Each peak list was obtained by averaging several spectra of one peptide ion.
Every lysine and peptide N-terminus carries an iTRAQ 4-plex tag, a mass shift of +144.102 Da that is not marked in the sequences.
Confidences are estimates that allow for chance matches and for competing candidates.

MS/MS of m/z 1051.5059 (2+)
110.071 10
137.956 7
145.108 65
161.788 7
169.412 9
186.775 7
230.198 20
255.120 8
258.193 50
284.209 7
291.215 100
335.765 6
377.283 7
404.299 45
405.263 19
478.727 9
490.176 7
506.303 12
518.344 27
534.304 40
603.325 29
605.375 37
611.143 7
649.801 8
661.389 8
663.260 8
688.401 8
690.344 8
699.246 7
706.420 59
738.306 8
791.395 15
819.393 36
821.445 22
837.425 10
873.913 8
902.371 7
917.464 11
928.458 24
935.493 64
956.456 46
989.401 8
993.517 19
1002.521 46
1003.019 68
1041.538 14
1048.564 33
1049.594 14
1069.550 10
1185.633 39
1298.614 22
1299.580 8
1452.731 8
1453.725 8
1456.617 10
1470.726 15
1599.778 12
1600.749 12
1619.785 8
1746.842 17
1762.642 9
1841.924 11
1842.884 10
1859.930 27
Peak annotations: {"y_1": 291.215, "y_2": 404.299, "y_3": 518.344, "y_4": 605.375, "y_5": 706.420, "y_6": 821.445, "y_7": 935.493, "y_8": 1048.564, "y_9": 1185.633, "b_1": 258.193, "b_2": 405.263, "b_3": 534.304, "y_5-H2O": 688.401, "y_7-H2O": 917.464, "y_12-H3PO4": 1470.726, "y_13-H3PO4": 1599.778, "y_14-H3PO4": 1746.842, "y_14-H3PO4++": 873.913, "b_4-H3PO4": 603.325, "b_6-H3PO4": 819.393, "b_7-H3PO4": 956.456, "b_7-H3PO4++": 478.727, "b_8-H3PO4": 1069.550, "b_10-H3PO4": 1298.614, "b_10-H3PO4++": 649.801, "b_13-H3PO4": 1600.749, "a_1": 230.198, "a_3": 506.303, "precursor-H3PO4++": 1002.521, "imm(H)": 110.071, "cleaved tag": 145.108, "precursor-H3PO4++ 13C": 1003.019}
Candidate: LFES(+79.97)SEHINDTSNLK, tentative, 50%; or LFESS(+79.97)EHINDTSNLK, tentative, 50%
Too few site-determining ions to place the modification firmly.
Protein: Protein EVI2B (Evi2b, Q8VD58); Protein positions: 292-306; Organism: Mus musculus

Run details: Origin (species): Mus musculus. Fragmentation | HCD.